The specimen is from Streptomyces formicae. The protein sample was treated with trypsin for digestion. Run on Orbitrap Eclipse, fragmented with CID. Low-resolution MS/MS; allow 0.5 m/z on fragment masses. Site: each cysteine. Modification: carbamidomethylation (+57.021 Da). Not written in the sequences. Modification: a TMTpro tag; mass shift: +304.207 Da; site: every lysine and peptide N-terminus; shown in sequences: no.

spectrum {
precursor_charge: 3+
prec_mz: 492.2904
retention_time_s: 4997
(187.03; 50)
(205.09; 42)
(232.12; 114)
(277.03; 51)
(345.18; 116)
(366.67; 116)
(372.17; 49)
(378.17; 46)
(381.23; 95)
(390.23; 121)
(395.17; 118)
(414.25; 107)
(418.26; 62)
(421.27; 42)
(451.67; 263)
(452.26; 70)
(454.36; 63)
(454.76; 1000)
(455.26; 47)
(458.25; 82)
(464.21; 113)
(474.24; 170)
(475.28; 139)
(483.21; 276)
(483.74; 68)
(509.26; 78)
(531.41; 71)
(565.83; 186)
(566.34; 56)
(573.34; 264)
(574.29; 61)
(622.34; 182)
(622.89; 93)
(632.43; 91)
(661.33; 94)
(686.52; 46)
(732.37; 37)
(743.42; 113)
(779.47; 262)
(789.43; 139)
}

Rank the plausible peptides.
LENAGLDLLGR
Match confidence: 0.99

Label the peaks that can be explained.
232.12 [y2], 345.18 [y3], 372.17 [y7^2], 390.23 [a1], 395.17 [b5^2], 418.26 [b1], 451.67 [b6^2], 458.25 [y4], 509.26 [b7^2], 565.83 [b8^2], 573.34 [y5], 574.29 [y5 isotope], 622.34 [b9^2], 661.33 [b3], 686.52 [y6], 732.37 [b4], 743.42 [y7], 789.43 [b5]

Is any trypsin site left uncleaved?
Missed cleavages: none.

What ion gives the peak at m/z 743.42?
The signal at m/z 743.42 corresponds to y7, namely the last 7 residues (GLDLLGR), charge 1+.